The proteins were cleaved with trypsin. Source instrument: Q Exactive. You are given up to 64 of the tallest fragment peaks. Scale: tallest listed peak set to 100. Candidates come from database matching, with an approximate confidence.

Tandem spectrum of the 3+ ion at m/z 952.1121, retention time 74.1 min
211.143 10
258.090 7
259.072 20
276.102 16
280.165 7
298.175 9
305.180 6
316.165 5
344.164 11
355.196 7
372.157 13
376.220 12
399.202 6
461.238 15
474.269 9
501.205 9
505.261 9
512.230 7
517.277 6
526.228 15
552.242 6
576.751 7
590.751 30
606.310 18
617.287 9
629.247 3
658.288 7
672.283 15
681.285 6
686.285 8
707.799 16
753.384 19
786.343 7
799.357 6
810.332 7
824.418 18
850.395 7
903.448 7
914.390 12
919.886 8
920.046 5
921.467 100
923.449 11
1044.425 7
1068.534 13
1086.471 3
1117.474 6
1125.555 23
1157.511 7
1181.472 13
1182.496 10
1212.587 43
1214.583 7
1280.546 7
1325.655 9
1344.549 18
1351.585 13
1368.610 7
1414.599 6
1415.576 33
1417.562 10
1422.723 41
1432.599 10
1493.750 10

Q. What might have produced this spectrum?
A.
  QM(ox)IEEGLDHEYAPISGFPAFTEASAK (99%)

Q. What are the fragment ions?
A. y3 +SAK at 305.180, y4 +A at 376.220, y5 +E at 505.261, y6 +T at 606.310, y7 +F at 753.384, y8 +A at 824.418, y9 +P at 921.467, y9++ at 461.238, y10 +F at 1068.534, y11 +G at 1125.555, y12 +S at 1212.587, y13 +I at 1325.655, y14 +P at 1422.723, y15 +A at 1493.750, b2 +QM(ox) at 276.102, b11++ at 681.285, b12 +A at 1432.599, y9-H2O at 903.448, b2-H2O at 258.090, b2-NH3 at 259.072, b3-NH3 at 372.157, b4-NH3 at 501.205, b6-H2O at 686.285, b7-H2O at 799.357, b8-H2O at 914.390, b9-H2O++ at 526.228, b10-NH3 at 1181.472, b10-H2O++ at 590.751, b11-NH3 at 1344.549, b11-H2O++ at 672.283, b12-CH4SO at 1368.610, b12-H2O at 1414.599, b12-NH3 at 1415.576, b12-H2O++ at 707.799, int(PI) at 211.143, int(PIS-H2O) at 280.165, int(PIS) at 298.175, int(FPA) at 316.165, int(PISG) at 355.196